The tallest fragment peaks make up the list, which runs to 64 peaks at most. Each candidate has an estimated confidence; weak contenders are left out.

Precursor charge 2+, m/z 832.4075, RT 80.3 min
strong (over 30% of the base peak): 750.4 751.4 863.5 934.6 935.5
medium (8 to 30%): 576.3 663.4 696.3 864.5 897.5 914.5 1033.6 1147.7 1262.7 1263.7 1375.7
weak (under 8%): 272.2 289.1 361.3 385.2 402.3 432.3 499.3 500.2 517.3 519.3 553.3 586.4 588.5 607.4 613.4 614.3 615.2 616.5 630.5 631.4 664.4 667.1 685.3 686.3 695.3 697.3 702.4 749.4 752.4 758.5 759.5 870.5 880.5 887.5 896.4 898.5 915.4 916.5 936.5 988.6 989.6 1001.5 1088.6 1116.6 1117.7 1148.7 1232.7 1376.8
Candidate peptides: {"C[Carbamidomethyl]QIDNVAISSGSASVR": "99%"}
Modifications: carbamidomethylation on C1 | Formula: C66H114N22O26S | Theoretical neutral mass: 1662.7995 Da | Error: +0.5 ppm | Matched intensity: 82% | Backbone bonds with an ion: 12 of 15 | Source protein: Right handed beta helix domain-containing protein (Bd1141, Q6MNU3) | Position in protein: 500-515 | Measured neutral mass: 1662.800 Da
What each peak is: 272.2 (b_2-NH3), 289.1 (b_2), 361.3 (y_3), 385.2 (b_3-NH3), 402.3 (b_3), 432.3 (y_4), 499.3 (b_4-H2O), 500.2 (b_4-NH3), 517.3 (b_4), 519.3 (y_5), 576.3 (y_6), 613.4 (b_5-H2O), 614.3 (b_5-NH3), 615.2 (b_5-NH3 iso1), 631.4 (b_5), 663.4 (y_7), 664.4 (y_7 iso1), 702.4 (a_6), 750.4 (y_8), 751.4 (y_8 iso1), 863.5 (y_9), 864.5 (y_9 iso1), 896.4 (b_8-H2O), 897.5 (b_8-NH3), 898.5 (b_8-NH3 iso1), 914.5 (b_8), 915.4 (b_8 iso1), 934.6 (y_10), 935.5 (y_10 iso1), 1001.5 (b_9), 1033.6 (y_11), 1088.6 (b_10), 1147.7 (y_12), 1148.7 (y_12 iso1), 1232.7 (b_12), 1262.7 (y_13), 1375.7 (y_14), 1376.8 (y_14 iso1)

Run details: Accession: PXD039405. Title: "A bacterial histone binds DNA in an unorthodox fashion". Sample details: organism: Bdellovibrio bacteriovorus; material: cells; extract: sucrose gradient top fraction (soluble cytosolic proteins); method: LTQ Orbitrap Velos, CID, 120 min stepped gradient. Digestion of the proteins employed trypsin. Precursors were fragmented using CID. Expect fragment mass errors of up to 0.5 m/z.